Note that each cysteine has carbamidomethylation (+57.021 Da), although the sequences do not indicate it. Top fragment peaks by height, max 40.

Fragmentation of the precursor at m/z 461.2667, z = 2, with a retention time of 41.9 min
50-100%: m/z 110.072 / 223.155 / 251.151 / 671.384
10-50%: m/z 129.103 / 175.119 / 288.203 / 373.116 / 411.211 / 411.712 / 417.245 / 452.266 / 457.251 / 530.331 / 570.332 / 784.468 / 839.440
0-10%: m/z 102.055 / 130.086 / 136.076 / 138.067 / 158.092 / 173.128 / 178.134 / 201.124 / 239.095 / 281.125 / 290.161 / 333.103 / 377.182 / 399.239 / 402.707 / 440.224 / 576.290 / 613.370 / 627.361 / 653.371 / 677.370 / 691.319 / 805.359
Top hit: HLTLPNAR, probability 0.99
Modifications: none
Calculated mass: 920.5192 Da
Precursor error: -0.4 ppm
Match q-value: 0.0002
Precursor neutral mass: 920.519 Da
Order not shown by the fragments: P5-A7
Fragment annotation:
- immonium H, 110.072
- y1-NH3, 158.092
- y1, 175.119
- a2, 223.155
- b2, 251.151
- y4-NH3, 440.224
- p-H2O++, 452.266
- y4, 457.251
- y5, 570.332
- y6-H2O, 653.371
- y6, 671.384
- y7, 784.468

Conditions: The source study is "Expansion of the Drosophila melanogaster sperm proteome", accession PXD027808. Sample source (organism): Drosophila melanogaster. The sample: strain: w1118; material: sperm from seminal vesicles; time: 7 days old; medium: cornmeal medium. Cleavage enzyme: trypsin. Analysis was carried out on Q Exactive.